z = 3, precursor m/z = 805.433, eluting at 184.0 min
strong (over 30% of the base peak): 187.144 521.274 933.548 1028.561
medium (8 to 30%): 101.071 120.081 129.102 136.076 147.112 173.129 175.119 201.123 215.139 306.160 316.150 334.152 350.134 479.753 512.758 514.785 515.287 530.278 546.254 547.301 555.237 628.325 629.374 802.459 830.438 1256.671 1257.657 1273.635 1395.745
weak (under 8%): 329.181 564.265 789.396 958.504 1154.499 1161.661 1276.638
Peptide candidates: {"(ac)-MKTILSNQTVDIPENVDITLK": "highly likely"}
PTMs: acetylation on the N-terminus | Share of listed intensity explained: 49% | Cleavages seen: 9 of 20 | From protein: Large ribosomal subunit protein uL6 (RPL9, P32969) | Residues: 1-21 | Observed mass: 2413.277 Da
Fragment annotation: 101.071 = imm Q; 129.102 = y1-H2O; 147.112 = y1; 316.150 = int TVD; 329.181 = int QTV; 479.753 = b8^2+; 514.785 = y9^2+; 515.287 = y9^2+ isotope; 521.274 = b9-H2O^2+; 530.278 = b9^2+; 555.237 = int PENVD; 628.325 = b11-H2O^2+; 629.374 = b5; 802.459 = y7; 830.438 = b7; 958.504 = b8; 1028.561 = y9; 1256.671 = y11; 1273.635 = b11

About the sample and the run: Source species: Homo sapiens. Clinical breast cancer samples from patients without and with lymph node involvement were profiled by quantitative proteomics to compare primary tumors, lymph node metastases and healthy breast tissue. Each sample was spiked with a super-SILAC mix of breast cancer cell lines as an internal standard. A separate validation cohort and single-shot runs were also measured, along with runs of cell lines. The proteins underwent trypsin digestion. For these spectra the fragmentation method was HCD.